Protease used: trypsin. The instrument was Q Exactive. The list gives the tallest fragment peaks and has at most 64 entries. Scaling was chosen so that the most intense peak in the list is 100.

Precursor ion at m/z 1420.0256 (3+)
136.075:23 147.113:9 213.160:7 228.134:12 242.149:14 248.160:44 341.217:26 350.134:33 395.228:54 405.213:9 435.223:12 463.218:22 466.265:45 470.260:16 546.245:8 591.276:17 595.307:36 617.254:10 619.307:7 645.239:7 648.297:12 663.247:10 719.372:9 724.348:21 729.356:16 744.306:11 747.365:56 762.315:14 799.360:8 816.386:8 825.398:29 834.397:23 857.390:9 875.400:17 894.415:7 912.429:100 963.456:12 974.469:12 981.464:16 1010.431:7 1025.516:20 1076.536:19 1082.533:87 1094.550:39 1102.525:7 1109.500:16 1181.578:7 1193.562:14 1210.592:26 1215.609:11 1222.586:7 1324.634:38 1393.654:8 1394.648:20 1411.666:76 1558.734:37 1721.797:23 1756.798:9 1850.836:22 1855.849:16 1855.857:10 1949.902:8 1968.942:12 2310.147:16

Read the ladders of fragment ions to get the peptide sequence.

The precursor has m/z 1420.0256 and charge 3+, which gives a neutral mass of 4257.055 Da.

The y series goes from the C-terminus, and its starting value is water plus a proton (19.018):
y1 147.113: +128.095 = K
y2 248.160: +101.047 = T
y3 395.228: +147.068 = F
y4 466.265: +71.037 = A
y5 595.307: +129.042 = E
y6 724.348: +129.041 = E
y7 825.398: +101.050 = T
y8 912.429: +87.031 = S
y9 1025.516: +113.087 = L/I
y10 1082.533: +57.017 = G
y11 1210.592: +128.059 = Q
y12 1324.634: +114.042 = N
y14 1558.734: +234.100 = a gap (could be A + Y, or F + S, or H + P, in either order)
y15 1721.797: +163.063 = Y
y16 1850.836: +129.039 = E
y17 1949.902: +99.066 = V
Subtract the last y ion from the whole peptide (MH+): 2308.16 = an unresolved gap

Starting from a proton (1.007), the b series reads from the N-terminus:
b? 350.134: +349.127 = a gap (could be W + Y, in either order)
b? 463.218: +113.084 = L/I
b? 591.276: +128.058 = Q
b? 648.297: +57.021 = G
b? 747.365: +99.068 = V
b? 834.397: +87.032 = S
b? 981.464: +147.067 = F
b? 1094.550: +113.086 = L/I
b? 1181.578: +87.028 = S
b? 1411.666: +230.088 = a gap (could be E + T, in either order)
b? 1756.798: +345.132 = an unresolved gap
b? 1855.857: +99.059 = V
b? 1968.942: +113.085 = L/I

From b 1968.942, y 1949.902 and the neutral mass: 340.23 = an unresolved gap

What the steps support is [349.127]LQGVSFLS[230.088][345.132]VL[340.23]VEY[234.100]NQGLSTEEAFTK; they leave the rest open. L stands for leucine or isoleucine, which have the same mass.

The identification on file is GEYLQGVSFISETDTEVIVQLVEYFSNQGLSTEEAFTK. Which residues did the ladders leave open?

349.127 = GEY (calculated 349.127)
230.088 = ET (calculated 230.090)
345.132 = DTE (calculated 345.117)
340.23 = VQL (calculated 340.211)
234.100 = FS (calculated 234.100)
Its calculated mass is 4257.053 Da, and the precursor gives 4257.055.

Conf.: 0.99
Ion assignments:
m/z 136.075: imm(Y)
m/z 147.113: y1
m/z 213.160: internal VI
m/z 228.134: internal VQ
m/z 242.149: internal LQ
m/z 248.160: y2
m/z 341.217: internal IVQ
m/z 350.134: b3
m/z 395.228: y3
m/z 405.213: internal YLQ
m/z 435.223: a4
m/z 463.218: b4
m/z 466.265: y4
m/z 470.260: internal QLVE
m/z 591.276: b5
m/z 595.307: y5
m/z 648.297: b6
m/z 719.372: a7
m/z 724.348: y6
m/z 729.356: b7-H2O
m/z 747.365: b7
m/z 816.386: b8-H2O
m/z 825.398: y7
m/z 834.397: b8
m/z 894.415: y8-H2O
m/z 912.429: y8
m/z 963.456: b9-H2O
m/z 981.464: b9
m/z 1025.516: y9
m/z 1076.536: b10-H2O
m/z 1082.533: y10
m/z 1094.550: b10
m/z 1181.578: b11
m/z 1193.562: y11-NH3
m/z 1210.592: y11
m/z 1324.634: y12
m/z 1393.654: b13-H2O
m/z 1394.648: b13-NH3
m/z 1411.666: b13
m/z 1558.734: y14
m/z 1721.797: y15
m/z 1756.798: b16
m/z 1850.836: y16
m/z 1855.857: b17
m/z 1949.902: y17
m/z 1968.942: b18